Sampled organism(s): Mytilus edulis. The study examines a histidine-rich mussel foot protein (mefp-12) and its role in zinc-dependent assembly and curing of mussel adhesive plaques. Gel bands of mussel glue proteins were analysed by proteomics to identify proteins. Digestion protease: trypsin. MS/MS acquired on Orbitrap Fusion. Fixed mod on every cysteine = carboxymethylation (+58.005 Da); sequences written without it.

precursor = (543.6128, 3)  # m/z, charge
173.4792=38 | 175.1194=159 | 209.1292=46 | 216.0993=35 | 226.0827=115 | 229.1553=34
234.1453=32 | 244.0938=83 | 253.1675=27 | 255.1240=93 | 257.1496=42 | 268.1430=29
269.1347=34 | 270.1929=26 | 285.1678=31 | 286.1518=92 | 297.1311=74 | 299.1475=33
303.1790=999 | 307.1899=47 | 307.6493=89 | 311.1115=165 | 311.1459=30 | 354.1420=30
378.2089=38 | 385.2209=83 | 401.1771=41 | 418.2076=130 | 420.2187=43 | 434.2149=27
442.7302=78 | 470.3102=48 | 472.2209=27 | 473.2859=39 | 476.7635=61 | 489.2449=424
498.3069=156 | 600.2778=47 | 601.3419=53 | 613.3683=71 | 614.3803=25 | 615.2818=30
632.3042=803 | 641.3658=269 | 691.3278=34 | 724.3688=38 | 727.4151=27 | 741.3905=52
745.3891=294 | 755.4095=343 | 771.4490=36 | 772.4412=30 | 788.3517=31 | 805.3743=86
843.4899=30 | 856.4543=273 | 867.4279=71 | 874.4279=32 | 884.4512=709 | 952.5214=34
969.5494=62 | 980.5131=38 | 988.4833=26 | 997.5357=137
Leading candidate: IRDLE[Methyl]NELE[Methyl]ADQR [strong]
PTMs: methylation on E5 and methylation on E9
Calculated mass: 1627.8166 Da
Mass error: +0.0 ppm
Protein match: Paramyosin (MEDL_24660, A0A8S3RM96)
Organism: Mytilus edulis
Residues whose order the peaks leave open: I1-R2
Assigned peaks:
173.4792=38 <?> | 175.1194=159 <y1> | 209.1292=46 <?> | 216.0993=35 <int. NE-CO> | 226.0827=115 <int. NE-H2O> | 229.1553=34 <int. LE[Methyl]-CO>
234.1453=32 <?> | 244.0938=83 <int. NE> | 253.1675=27 <b2-NH3> | 255.1240=93 <?> | 257.1496=42 <int. LE[Methyl]> | 268.1430=29 <?>
269.1347=34 <?> | 270.1929=26 <b2> | 285.1678=31 <y2-H2O> | 286.1518=92 <y2-NH3> | 297.1311=74 <?> | 299.1475=33 <?>
303.1790=999 <y2> | 307.1899=47 <?> | 307.6493=89 <y5-H2O^2> | 311.1115=165 <?> | 311.1459=30 <?> | 354.1420=30 <?>
378.2089=38 <b6^2> | 385.2209=83 <b3> | 401.1771=41 <y3-NH3> | 418.2076=130 <y3> | 420.2187=43 <?> | 434.2149=27 <b7-NH3^2>
442.7302=78 <b7^2> | 470.3102=48 <a4> | 472.2209=27 <y4-NH3> | 473.2859=39 <?> | 476.7635=61 <?> | 489.2449=424 <y4>
498.3069=156 <b4> | 600.2778=47 <?> | 601.3419=53 <?> | 613.3683=71 <a5> | 614.3803=25 <?> | 615.2818=30 <y5-NH3>
632.3042=803 <y5> | 641.3658=269 <b5> | 691.3278=34 <?> | 724.3688=38 <?> | 727.4151=27 <a6> | 741.3905=52 <?>
745.3891=294 <y6> | 755.4095=343 <b6> | 771.4490=36 <?> | 772.4412=30 <?> | 788.3517=31 <?> | 805.3743=86 <?>
843.4899=30 <?> | 856.4543=273 <a7> | 867.4279=71 <b7-NH3> | 874.4279=32 <y7> | 884.4512=709 <b7> | 952.5214=34 <?>
969.5494=62 <a8> | 980.5131=38 <b8-NH3> | 988.4833=26 <y8> | 997.5357=137 <b8>